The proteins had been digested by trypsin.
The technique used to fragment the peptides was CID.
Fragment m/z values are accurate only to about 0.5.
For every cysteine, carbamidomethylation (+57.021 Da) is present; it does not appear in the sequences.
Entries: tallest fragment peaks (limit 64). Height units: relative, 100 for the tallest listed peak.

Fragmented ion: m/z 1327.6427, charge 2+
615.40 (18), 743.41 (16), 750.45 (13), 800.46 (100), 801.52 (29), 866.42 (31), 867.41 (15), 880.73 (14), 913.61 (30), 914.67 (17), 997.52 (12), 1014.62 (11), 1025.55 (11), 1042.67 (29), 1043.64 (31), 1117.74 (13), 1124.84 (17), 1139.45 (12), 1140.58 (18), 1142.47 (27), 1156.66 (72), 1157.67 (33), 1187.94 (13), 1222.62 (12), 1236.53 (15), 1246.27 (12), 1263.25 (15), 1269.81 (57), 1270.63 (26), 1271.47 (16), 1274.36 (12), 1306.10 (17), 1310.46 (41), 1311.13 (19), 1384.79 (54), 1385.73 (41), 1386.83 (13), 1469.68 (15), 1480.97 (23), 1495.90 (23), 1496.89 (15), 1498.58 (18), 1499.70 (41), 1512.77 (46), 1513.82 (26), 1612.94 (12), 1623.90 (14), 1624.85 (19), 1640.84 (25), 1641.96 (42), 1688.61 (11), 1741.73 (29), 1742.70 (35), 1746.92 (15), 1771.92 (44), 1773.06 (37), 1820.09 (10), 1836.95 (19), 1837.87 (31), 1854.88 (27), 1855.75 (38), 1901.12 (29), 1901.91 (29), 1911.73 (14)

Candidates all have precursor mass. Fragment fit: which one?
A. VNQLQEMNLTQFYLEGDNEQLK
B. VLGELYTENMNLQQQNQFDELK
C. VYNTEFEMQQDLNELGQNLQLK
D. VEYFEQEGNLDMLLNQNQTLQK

The answer is C. Compare the matched b and y ions: 1 for A, 0 for B, 20 for C and 0 for D.

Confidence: 0.99
Annotated peaks: 615.40 y5, 743.41 y6, 800.46 y7, 801.52 y7 isotope, 866.42 b7-NH3, 867.41 b7-NH3 isotope, 913.61 y8, 914.67 y8 isotope, 997.52 b8-NH3, 1014.62 b8, 1025.55 y9-NH3, 1042.67 y9, 1142.47 b9, 1156.66 y10, 1157.67 y10 isotope, 1269.81 y11, 1270.63 b10, 1271.47 b10 isotope, 1384.79 y12, 1385.73 y12 isotope, 1498.58 b12, 1512.77 y13, 1513.82 y13 isotope, 1623.90 y14-NH3, 1640.84 y14, 1741.73 b14, 1742.70 b14 isotope, 1771.92 y15, 1773.06 y15 isotope, 1836.95 b15-H2O, 1837.87 b15-NH3, 1854.88 b15, 1855.75 b15 isotope, 1901.12 y16